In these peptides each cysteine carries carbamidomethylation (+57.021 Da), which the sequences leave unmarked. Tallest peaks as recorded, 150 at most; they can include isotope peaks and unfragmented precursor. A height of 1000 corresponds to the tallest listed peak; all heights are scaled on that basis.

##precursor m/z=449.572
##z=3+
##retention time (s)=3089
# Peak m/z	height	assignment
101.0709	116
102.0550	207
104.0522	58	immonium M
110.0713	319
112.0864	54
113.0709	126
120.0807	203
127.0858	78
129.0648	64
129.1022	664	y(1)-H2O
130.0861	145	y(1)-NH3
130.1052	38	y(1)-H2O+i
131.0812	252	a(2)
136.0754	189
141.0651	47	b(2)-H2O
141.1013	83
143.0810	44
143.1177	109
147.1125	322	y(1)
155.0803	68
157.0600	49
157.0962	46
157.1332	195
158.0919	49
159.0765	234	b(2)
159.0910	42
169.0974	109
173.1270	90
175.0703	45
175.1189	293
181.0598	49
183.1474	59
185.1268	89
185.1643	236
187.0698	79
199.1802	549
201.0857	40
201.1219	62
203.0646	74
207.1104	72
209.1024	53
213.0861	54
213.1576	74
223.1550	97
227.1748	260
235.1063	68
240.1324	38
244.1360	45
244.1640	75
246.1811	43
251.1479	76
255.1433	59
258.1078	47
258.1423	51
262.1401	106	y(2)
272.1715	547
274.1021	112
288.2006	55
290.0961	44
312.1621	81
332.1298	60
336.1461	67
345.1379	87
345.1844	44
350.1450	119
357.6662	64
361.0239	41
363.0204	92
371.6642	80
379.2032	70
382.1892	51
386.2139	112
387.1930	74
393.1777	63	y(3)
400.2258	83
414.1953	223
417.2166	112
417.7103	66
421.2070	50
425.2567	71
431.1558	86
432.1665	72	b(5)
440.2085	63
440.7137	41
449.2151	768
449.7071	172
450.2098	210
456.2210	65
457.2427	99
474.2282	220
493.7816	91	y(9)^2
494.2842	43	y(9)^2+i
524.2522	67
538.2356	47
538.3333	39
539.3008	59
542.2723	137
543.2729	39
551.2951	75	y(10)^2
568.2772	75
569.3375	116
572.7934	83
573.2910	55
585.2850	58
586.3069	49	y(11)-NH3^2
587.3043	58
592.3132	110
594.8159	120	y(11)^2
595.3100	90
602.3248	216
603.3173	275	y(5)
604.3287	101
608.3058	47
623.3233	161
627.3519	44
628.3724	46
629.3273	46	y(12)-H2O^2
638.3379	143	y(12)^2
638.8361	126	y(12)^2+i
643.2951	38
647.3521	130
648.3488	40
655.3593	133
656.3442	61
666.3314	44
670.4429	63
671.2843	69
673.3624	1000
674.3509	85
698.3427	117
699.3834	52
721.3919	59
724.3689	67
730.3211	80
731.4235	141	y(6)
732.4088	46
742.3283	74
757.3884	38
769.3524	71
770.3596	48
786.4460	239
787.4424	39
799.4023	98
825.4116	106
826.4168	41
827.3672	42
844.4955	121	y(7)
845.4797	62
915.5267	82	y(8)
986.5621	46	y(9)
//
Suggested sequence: ASSDAAIKPIMDK
Reliability: secure, 99%
Modified residues: none
Formula: C57H99N15O20S
Calculated mass: 1345.6912 Da
Explained intensity: 20%
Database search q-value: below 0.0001
Order taken from the database: P9-I10

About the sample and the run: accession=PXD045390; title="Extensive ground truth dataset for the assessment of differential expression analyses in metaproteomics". The peptides come from proteins digested with trypsin. The measurements used Orbitrap Exploris 480 as the mass spectrometer and HCD for fragmentation.